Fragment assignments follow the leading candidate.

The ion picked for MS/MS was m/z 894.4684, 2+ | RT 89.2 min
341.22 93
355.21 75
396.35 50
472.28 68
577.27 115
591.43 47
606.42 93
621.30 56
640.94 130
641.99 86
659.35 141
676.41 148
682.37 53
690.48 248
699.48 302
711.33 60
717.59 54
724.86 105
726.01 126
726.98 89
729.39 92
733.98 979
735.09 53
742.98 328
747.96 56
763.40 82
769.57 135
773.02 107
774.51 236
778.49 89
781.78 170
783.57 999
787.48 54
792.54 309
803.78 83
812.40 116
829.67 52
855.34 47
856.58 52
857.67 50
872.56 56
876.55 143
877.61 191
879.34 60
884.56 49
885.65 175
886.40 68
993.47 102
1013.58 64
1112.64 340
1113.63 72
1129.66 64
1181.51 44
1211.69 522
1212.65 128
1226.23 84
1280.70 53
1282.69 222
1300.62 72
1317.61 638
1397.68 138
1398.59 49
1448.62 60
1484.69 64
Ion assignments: 577.27 (y5); 676.41 (y6 +V); 787.48 (y15^2); 884.56 (b9); 1013.58 (b10 +E); 1112.64 (b11 +V); 1211.69 (b12 +V); 606.42 (b12^2); 1282.69 (b13 +A); 1397.68 (b14 +D); 699.48 (b14^2); 1484.69 (b15 +S); 742.98 (b15^2); 792.54 (b16^2 +V); 659.35 (y6-17); 886.40 (y8-18); 778.49 (y15-18^2); 711.33 (b8-17); 783.57 (b16-18^2); 856.58 (a9); 885.65 (parent-18^2); 1113.63 (b11+i); 1212.65 (b12+i); 1398.59 (b14+i)
Assignment: TLIGASGQREVVADSVW, probability 0.99
Mods: none
Molecular formula: C78H126N22O26
Explained intensity: 47%
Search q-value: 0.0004
Measured neutral mass: 1786.922 Da
Order not fixed by the main ion series: T1-L2, I3-R9

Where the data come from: Sample from Homo sapiens. Recorded for this sample: method: Orbitrap Fusion Lumos, chymotrypsin digest, CID. The peptides result from digestion with chymotrypsin. Tandem mass spectra were obtained by CID. MS2 resolution: low (0.5 m/z tolerance).